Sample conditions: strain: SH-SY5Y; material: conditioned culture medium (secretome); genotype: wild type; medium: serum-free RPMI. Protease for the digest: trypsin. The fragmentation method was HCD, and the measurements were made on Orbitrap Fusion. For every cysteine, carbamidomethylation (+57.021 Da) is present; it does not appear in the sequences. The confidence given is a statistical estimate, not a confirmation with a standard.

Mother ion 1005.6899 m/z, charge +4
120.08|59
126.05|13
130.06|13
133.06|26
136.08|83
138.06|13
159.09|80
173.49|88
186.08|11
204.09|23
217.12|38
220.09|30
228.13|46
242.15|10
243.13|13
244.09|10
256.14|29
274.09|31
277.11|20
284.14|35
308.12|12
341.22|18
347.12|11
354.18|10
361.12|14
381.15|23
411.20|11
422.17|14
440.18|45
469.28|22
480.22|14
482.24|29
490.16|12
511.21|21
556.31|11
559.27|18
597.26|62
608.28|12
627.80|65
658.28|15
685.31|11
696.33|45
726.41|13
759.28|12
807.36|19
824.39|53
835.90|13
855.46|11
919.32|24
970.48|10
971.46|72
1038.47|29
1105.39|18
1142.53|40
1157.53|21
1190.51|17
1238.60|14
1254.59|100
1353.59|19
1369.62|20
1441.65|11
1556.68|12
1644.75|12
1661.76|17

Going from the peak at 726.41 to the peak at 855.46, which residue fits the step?
Observed difference: 129.05. Matching residue: glutamate (E). Residue mass: 129.04.

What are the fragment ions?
{"1254.59": "y(11)", "136.08": "imm Y", "159.09": "imm W", "971.46": "y(9)", "627.80": "y(11)++", "597.26": "y(6)", "120.08": "imm F", "824.39": "y(8)", "228.13": "b(2)", "696.33": "y(7)", "1142.53": "b(11)", "217.12": "y(2)", "284.14": "internal PW", "256.14": "internal PW-CO", "482.24": "y(5)", "381.15": "internal DAGH", "469.28": "b(4)", "1157.53": "y(10)", "1369.62": "y(12)", "807.36": "y(8)-NH3", "559.27": "internal PWFQ", "341.22": "b(3)", "1661.76": "b(16)", "361.12": "internal CAE", "1238.60": "b(12)-NH3", "726.41": "b(7)", "243.13": "internal LE", "1644.75": "b(16)-NH3", "490.16": "internal CAEE", "347.12": "internal WC", "855.46": "b(8)", "685.31": "y(12)++", "411.20": "y(4)", "556.31": "b(5)", "242.15": "internal IQ", "970.48": "b(9)", "354.18": "y(3)", "244.09": "internal QD"}

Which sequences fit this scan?
  LNIQSGLEDGDLYDGAWCAEEQDADPWFQVDAGHPT: 99%

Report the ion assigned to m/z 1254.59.
Assignment for m/z 1254.59: y(11), i.e. the last 11 residues (PWFQVDAGHPT), charge 1+.

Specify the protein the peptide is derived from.
Probable carboxypeptidase X1 (CPXM1, Q96SM3), residues 147 to 182.

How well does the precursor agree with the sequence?
With a calculated m/z of 1005.6880, the error comes to +1.9 ppm.